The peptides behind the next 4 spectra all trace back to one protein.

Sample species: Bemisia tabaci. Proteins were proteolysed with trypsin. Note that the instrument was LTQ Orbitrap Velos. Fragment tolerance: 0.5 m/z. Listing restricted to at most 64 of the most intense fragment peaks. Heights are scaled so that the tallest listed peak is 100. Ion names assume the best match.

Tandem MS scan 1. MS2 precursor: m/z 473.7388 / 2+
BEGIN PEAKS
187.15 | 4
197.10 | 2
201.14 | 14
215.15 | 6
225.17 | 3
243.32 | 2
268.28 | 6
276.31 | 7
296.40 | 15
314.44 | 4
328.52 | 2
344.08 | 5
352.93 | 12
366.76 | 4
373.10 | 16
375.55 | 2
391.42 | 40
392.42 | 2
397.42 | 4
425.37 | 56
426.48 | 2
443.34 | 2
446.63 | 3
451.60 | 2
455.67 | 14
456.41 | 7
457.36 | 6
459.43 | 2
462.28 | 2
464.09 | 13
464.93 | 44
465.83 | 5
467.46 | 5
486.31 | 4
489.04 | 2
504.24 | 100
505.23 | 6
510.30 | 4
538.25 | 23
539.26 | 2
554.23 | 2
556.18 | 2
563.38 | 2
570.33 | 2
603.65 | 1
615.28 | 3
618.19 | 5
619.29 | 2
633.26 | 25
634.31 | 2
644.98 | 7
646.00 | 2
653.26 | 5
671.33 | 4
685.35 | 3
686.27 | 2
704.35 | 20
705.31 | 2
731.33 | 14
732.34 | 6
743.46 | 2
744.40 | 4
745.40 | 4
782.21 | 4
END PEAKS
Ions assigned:
215.15 → a2
225.17 → b2-H2O
276.31 → y2
296.40 → b3-H2O
352.93 → y6²⁺
373.10 → y3-H2O
391.42 → y3
392.42 → y3+i
443.34 → b4
464.93 → parent-H2O²⁺
486.31 → y4-H2O
504.24 → y4
505.23 → y4+i
538.25 → b5-H2O
539.26 → b5-H2O+i
615.28 → y5-H2O
633.26 → y5
634.31 → y5+i
653.26 → b6-H2O
671.33 → b6
704.35 → y6
705.31 → y6+i
Candidates:
1) ELAELDEK (0.99)

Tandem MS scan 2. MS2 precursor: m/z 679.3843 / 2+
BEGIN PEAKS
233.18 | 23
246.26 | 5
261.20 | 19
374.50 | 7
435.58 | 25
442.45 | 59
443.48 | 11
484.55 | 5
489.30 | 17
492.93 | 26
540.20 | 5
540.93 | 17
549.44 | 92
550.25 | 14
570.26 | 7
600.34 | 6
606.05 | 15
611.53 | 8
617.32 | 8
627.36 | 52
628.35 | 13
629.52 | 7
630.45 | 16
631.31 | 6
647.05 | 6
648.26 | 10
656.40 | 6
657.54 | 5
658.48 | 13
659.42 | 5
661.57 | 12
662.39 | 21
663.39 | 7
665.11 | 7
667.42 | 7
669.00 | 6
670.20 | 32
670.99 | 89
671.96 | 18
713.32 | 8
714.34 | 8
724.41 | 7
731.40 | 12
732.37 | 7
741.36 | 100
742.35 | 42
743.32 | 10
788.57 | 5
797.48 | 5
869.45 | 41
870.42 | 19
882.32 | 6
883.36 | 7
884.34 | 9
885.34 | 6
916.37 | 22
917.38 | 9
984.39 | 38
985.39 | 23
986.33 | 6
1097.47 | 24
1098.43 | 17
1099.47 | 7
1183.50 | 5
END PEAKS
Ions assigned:
233.18 → a2
246.26 → y2
261.20 → b2
435.58 → y8²⁺
442.45 → y4
443.48 → y4+i
489.30 → b4
492.93 → y9²⁺
549.44 → y10²⁺
570.26 → y5
600.34 → b5-NH3
606.05 → y11²⁺
617.32 → b5
627.36 → y6
628.35 → y6+i
670.20 → parent-H2O²⁺
713.32 → b6-H2O
714.34 → b6-NH3
724.41 → y7-NH3
731.40 → b6
732.37 → b6+i
741.36 → y7
742.35 → y7+i
788.57 → b7
869.45 → y8
870.42 → y8+i
916.37 → b8
917.38 → b8+i
984.39 → y9
985.39 → y9+i
1097.47 → y10
1098.43 → y10+i
1183.50 → b11
Candidates:
1) FIIDKNGQPVAR (0.99)

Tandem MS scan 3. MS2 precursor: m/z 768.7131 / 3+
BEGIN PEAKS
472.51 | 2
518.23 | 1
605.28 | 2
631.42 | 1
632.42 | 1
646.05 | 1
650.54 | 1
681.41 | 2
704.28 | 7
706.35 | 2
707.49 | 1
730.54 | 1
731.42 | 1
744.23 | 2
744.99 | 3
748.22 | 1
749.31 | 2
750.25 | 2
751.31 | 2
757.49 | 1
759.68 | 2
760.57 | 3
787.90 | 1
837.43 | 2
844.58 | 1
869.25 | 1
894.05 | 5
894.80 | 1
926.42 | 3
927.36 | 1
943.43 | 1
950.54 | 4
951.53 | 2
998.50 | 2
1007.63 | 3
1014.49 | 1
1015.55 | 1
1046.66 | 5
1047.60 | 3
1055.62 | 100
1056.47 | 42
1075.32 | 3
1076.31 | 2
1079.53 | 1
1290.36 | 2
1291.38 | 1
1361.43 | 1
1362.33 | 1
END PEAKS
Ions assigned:
704.28 → y19³⁺
837.43 → y15²⁺
894.05 → y16²⁺
926.42 → y8
927.36 → y8+i
950.54 → y17²⁺
1046.66 → y19-H2O²⁺
1055.62 → y19²⁺
1075.32 → y9
1076.31 → y9+i
Candidates:
1) GHPLLIVNVASQC[Methylthio]GYTGTHYK (0.99)

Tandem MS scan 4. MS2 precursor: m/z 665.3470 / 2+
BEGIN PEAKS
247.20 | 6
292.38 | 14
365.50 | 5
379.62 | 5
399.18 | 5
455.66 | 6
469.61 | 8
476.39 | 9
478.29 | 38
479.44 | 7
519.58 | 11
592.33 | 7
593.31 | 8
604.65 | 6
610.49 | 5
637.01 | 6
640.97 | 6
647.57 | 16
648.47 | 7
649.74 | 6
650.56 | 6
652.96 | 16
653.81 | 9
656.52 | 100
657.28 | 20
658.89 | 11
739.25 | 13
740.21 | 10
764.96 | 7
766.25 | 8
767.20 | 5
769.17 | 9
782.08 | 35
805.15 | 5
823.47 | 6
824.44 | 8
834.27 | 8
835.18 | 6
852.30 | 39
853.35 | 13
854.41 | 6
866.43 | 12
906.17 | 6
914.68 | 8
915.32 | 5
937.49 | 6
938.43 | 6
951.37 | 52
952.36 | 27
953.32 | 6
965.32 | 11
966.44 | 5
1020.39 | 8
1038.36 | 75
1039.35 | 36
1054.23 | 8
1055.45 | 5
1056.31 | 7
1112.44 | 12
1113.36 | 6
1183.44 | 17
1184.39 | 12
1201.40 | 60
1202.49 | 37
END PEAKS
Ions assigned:
476.39 → y8²⁺
478.29 → y4
479.44 → y4+i
519.58 → y9²⁺
593.31 → y5
656.52 → parent-H2O²⁺
834.27 → b7-H2O
852.30 → b7
853.35 → b7+i
951.37 → y8
952.36 → y8+i
965.32 → b8
966.44 → b8+i
1020.39 → y9-H2O
1038.36 → y9
1039.35 → y9+i
1112.44 → b9
1113.36 → b9+i
1183.44 → b10
1184.39 → b10+i
1201.40 → y10
1202.49 → y10+i
Candidates:
1) KYSPNFDIFAK (0.99)

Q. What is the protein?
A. Glutathione peroxidase (BEMITA_LOCUS8118, A0A9P0AE20).

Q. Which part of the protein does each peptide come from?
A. GHPLLIVNVASQCGYTGTHYK (77-97), ELAELDEK (98-105), KYSPNFDIFAK (139-149), FIIDKNGQPVAR (183-194).

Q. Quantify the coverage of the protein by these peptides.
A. 52 of 212 residues covered (25%).